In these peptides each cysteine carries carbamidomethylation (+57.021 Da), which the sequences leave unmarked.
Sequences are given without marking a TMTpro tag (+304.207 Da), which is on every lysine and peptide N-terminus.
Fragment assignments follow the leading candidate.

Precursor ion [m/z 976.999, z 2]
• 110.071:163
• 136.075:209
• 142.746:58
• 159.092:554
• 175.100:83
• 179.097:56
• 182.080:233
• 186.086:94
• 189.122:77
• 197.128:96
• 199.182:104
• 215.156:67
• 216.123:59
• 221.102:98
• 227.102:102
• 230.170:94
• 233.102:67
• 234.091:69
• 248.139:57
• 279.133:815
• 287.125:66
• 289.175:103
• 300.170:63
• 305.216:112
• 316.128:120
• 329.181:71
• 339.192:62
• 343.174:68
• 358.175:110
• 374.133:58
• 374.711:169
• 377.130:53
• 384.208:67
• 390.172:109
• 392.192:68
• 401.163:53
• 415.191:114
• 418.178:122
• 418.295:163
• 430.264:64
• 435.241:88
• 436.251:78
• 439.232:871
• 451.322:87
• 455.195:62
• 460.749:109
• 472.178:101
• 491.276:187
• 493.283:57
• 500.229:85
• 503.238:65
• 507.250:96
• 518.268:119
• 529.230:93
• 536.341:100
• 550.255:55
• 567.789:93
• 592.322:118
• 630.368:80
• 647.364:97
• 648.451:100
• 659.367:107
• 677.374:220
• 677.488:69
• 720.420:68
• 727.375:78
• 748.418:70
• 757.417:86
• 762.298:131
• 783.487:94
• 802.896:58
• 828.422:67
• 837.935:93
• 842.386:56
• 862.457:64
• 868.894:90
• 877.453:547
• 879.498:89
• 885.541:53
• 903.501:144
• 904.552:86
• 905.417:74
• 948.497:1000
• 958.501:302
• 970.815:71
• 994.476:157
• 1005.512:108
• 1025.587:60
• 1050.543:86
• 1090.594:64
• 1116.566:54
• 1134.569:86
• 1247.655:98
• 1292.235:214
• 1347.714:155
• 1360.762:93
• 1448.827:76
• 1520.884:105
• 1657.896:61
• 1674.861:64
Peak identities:
182.080: y1
279.133: y2
1005.512: y8
491.276: b2
677.374: b4
748.418: b5
877.453: b6
948.497: b7
1134.569: b8
1247.655: b9
1360.762: b10
1674.861: b13
390.172: y3-H2O
659.367: b4-H2O
1116.566: b8-H2O
720.420: a5
329.181: ASVA internal
136.075: imm(Y)
159.092: imm(W)
305.216: intact tag
Candidates:
1. DASVAEAWLLGQEPY	0.99
Modified residues: only the fixed ones | Molecular formula: C83[13C]7H134N18[15N]2O28 | Bond coverage: 10 of 14 | Protein: Spectrin beta chain, non-erythrocytic 1 (SPTBN1, Q01082) | Protein's organism: Homo sapiens | Specificity: one end was not made by the enzyme | Order not shown by the fragments: D1-A2, S3-V4, G11-E13

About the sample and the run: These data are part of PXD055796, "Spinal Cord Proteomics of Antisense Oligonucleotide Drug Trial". Origin (species): Homo sapiens. Sample conditions: run type: fraction series; material: spinal cord tissue; extract: high-pH reversed-phase peptide fraction; fraction: 62. The digestion used trypsin. These are HCD spectra acquired on Orbitrap Astral.